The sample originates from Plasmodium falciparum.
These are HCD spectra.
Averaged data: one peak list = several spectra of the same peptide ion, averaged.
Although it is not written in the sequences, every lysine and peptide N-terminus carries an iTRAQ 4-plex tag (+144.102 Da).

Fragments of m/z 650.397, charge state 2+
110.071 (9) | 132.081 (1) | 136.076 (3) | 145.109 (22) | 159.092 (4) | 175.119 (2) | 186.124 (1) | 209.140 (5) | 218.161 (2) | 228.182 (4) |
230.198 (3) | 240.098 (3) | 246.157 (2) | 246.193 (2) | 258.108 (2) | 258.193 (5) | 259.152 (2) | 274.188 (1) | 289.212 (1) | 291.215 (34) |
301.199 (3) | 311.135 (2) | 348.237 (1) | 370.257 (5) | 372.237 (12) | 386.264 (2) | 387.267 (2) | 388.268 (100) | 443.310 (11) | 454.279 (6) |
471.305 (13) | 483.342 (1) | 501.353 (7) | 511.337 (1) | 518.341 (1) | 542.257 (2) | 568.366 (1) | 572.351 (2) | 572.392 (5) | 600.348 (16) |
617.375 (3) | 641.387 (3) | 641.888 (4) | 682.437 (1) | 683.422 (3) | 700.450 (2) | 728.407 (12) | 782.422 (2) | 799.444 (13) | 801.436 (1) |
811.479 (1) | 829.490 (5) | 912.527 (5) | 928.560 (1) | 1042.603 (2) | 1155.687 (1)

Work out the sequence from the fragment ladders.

The precursor at m/z 650.397 with charge 2+ has a neutral mass of 1298.779 Da.

y series, read from the C-terminus, starting from water plus a proton (19.018):
y1 291.215: +272.197 = K(+144.10)
y2 388.268: +97.053 = P
y3 501.353: +113.085 = L/I
y4 572.392: +71.039 = A
y5 700.450: +128.058 = Q
y6 829.490: +129.040 = E
y7 928.560: +99.070 = V
y8 1042.603: +114.043 = N
Mass difference, last y ion to MH+: 257.18 = L/I with the terminal +144.10

b series | from N-terminus | start H+ (1.007):
b1 258.193: +257.186 = L/I with the terminal +144.10
b2 372.237: +114.044 = N
b3 471.305: +99.068 = V
b4 600.348: +129.043 = E
b5 728.407: +128.059 = Q
b6 799.444: +71.037 = A
b7 912.527: +113.083 = L/I
End of the b ladder to MH+ - H2O: 369.25 = possibly K(+144.10) + P (order not shown)

Record: peptide LNVEQALPK, matched; mass 1298.780 Da, calculated. Caveat: nothing in these steps tells L from I.

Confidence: 0.99
Assignments: 145.109 -> tag ion; 230.198 -> a1; 240.098 -> int EQ-H2O; 258.108 -> int EQ; 258.193 -> b1; 274.188 -> y1-NH3; 291.215 -> y1; 370.257 -> y2-H2O; 372.237 -> b2; 388.268 -> y2; 443.310 -> a3; 454.279 -> b3-NH3; 471.305 -> b3; 483.342 -> y3-H2O; 501.353 -> y3; 572.351 -> a4; 572.392 -> y4; 600.348 -> b4; 641.387 -> parent-H2O++; 641.888 -> parent-NH3++; 683.422 -> y5-NH3; 700.450 -> y5; 728.407 -> b5; 782.422 -> b6-NH3; 799.444 -> b6; 811.479 -> y6-H2O; 829.490 -> y6; 912.527 -> b7; 928.560 -> y7; 1042.603 -> y8